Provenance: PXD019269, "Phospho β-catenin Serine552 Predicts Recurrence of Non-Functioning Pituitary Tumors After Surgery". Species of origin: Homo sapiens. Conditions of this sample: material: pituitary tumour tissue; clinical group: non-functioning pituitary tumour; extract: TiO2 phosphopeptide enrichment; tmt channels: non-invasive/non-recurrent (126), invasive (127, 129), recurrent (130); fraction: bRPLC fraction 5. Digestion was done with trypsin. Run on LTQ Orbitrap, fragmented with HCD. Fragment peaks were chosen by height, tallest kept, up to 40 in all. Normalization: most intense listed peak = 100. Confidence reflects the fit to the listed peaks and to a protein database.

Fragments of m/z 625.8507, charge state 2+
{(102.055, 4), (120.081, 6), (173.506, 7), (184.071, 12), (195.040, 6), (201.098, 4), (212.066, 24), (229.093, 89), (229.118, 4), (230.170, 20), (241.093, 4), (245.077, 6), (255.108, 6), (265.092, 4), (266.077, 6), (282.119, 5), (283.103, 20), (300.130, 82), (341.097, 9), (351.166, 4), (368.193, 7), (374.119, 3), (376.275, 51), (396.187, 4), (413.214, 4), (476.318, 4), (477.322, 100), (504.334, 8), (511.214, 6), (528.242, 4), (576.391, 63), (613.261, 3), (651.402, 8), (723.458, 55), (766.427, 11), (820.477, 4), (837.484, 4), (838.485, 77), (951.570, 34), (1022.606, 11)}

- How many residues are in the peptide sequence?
  The peptide is 9 residues long.

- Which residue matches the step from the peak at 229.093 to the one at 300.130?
  The gap equals 71.037 and corresponds to alanine (A), which has a residue mass of 71.037.

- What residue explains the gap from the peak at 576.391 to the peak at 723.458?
  Observed difference: 147.067. Matching residue: phenylalanine (F). Residue mass: 147.068.

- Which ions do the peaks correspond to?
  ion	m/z
y_2	477.322
b_2	229.093
b_3	300.130
y_5	838.485
y_3	576.391
y_4	723.458
y_1	376.275
y_6	951.570
b_2-NH3	212.066
b_3-NH3	283.103
intact tag	230.170
y_7	1022.606
immonium F	120.081
b_5-NH3	511.214
b_3-H2O	282.119
b_4-NH3	396.187
y_5-H2O	820.477
internal LD	229.118
a_2	201.098
b_4	413.214
b_5	528.242

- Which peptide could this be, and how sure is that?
  NNALDFVTK(+229.16) - very high, 99%

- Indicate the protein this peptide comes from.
  Apolipoprotein B-100 (APOB, P04114), residues 3213 to 3221.

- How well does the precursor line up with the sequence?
  By calculation the m/z is 625.8507, which means an error of -0.1 ppm.